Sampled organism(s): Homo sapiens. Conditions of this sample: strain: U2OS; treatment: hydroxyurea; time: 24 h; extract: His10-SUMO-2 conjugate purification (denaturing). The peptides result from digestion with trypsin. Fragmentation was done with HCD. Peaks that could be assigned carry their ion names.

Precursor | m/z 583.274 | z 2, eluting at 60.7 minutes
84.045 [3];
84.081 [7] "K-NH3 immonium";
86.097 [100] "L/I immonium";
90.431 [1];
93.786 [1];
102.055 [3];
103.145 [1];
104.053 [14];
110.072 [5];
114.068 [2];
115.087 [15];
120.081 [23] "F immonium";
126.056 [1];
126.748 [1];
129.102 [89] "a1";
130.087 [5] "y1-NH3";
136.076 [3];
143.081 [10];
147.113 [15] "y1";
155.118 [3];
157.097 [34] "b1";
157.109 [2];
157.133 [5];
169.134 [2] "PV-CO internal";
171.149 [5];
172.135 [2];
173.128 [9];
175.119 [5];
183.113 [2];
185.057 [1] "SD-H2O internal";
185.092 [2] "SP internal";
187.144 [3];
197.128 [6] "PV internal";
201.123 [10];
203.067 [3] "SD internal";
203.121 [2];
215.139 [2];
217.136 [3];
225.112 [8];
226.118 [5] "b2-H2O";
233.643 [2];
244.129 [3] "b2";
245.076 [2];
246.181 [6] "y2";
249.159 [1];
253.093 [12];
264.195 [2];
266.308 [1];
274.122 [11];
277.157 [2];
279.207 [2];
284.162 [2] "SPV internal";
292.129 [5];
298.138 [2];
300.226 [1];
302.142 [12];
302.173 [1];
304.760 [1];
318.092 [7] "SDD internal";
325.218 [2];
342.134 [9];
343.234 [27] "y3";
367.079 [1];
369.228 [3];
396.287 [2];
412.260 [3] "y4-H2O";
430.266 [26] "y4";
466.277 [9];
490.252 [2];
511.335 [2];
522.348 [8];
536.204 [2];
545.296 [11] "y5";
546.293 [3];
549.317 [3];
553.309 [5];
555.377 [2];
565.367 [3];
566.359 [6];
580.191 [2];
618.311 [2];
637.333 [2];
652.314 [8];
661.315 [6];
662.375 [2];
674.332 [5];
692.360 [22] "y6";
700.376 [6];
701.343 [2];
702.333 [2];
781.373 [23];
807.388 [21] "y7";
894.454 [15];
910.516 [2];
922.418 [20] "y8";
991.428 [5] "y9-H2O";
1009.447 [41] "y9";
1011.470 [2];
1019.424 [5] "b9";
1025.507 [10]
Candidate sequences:
#1 [Carbamyl]-LSDDFDSPVK (prob. 99%)
Modified residues: carbamylation on the N-terminus
Theoretical neutral mass: 1164.5299 Da
Share of listed intensity explained: 60%
Bonds covered: 9 of 9
Source protein: Remodeling and spacing factor 1 (RSF1, Q96T23)
Residues: 391-400
Organism: Homo sapiens
Residues the ladder does not order: none